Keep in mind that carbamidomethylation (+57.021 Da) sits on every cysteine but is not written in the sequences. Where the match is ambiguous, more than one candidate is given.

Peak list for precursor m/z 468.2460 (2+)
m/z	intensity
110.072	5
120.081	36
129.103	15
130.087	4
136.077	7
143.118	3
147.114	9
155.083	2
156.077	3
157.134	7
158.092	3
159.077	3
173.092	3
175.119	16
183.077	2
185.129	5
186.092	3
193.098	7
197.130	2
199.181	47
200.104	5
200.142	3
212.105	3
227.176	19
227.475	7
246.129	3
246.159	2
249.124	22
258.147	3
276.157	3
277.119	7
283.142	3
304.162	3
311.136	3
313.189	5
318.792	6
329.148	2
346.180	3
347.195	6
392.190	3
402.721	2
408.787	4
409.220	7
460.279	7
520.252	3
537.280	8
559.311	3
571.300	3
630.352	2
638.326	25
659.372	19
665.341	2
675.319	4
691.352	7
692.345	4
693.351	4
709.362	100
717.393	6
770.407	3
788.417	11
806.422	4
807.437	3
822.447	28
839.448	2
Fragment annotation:
147.114	y1
276.157	y2
347.195	y3
460.279	y4
659.372	y6
788.417	y7
277.119	b2
129.103	y1-H2O
130.087	y1-NH3
258.147	y2-H2O
770.407	y7-H2O
571.300	b5-H2O
249.124	a2
311.136	internal EAQ-H2O
313.189	internal AQL
329.148	internal EAQ
120.081	imm. F
Proposed peptides:
* FEAQLAEK | secure
Mods: none; Molecular formula: C42H66N10O14; Precursor error: +1.5 ppm; Bonds covered: 6 of 7; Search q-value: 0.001

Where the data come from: The sample was digested using trypsin. Fragment spectra were generated by HCD and measured on Q Exactive HF.